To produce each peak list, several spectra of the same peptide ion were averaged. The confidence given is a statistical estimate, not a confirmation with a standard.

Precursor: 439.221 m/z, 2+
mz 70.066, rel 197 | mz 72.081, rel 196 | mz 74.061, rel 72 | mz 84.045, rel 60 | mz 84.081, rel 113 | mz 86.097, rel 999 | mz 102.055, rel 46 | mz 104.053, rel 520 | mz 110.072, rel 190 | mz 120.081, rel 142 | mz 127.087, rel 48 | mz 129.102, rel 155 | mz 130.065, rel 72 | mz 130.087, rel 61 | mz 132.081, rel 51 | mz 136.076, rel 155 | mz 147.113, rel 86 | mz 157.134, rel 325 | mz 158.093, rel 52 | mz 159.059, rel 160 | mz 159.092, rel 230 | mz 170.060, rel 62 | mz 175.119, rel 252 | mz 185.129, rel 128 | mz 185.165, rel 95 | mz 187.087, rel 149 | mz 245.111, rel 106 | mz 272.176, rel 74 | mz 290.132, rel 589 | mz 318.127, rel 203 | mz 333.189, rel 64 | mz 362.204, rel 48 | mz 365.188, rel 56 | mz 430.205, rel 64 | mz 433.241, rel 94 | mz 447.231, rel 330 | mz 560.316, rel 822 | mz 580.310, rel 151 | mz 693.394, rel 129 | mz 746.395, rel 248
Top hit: MWINSAR
Estimated confidence: 0.99
Other candidates: none
Mods: none
Molecular formula: C38H60N12O10S
Calculated monoisotopic mass: 876.4276 Da
Backbone bonds with an ion: 5 of 6
Protein match: Nicotinamide riboside transporter PnuC (pnuC, P0AFK2)
Residues: 224-230
Species: Escherichia coli
Fragment assignments:
175.119: y1+ +R
333.189: y3+ +SA
447.231: y4+ +N
560.316: y5+ +I
746.395: y6+ +W
318.127: b2+ +MW
158.093: y1-NH3+
365.188: y6-NH3++
290.132: a2+
86.097: immonium L/I
104.053: immonium M
159.092: immonium W

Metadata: In terms of species, the sample is from Escherichia coli. Peptides were fragmented with HCD.